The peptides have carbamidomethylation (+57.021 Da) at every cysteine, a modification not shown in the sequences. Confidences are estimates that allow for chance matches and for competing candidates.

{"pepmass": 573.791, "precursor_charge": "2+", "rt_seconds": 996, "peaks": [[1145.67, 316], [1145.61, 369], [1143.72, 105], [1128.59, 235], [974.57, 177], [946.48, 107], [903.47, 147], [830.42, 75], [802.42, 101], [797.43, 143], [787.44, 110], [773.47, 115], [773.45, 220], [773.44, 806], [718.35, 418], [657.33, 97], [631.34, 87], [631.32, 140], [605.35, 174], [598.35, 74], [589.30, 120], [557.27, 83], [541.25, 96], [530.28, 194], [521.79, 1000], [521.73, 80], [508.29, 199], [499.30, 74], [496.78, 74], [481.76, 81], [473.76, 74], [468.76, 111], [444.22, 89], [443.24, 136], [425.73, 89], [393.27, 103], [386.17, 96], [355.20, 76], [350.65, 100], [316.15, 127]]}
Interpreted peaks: 316.15 is b3 | 443.24 is y4 | 530.28 is y5 | 631.32 is y6 | 718.35 is y7 | 946.48 is y9
Leading candidate: LSDLSTSGNPR (very likely)
PTMs: none
Molecular formula: C46H79N15O19
Calculated monoisotopic mass: 1145.5677 Da
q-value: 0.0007

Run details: The sample was taken from Arabidopsis thaliana. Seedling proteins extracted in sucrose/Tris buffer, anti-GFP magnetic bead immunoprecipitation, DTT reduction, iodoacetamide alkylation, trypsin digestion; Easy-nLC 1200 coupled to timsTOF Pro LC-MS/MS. The sample: material: seedlings; time: 10 days; extract: anti-GFP immunoprecipitation. The peptides result from digestion with trypsin. Acquisition details: instrument timsTOF Pro, fragmentation CID.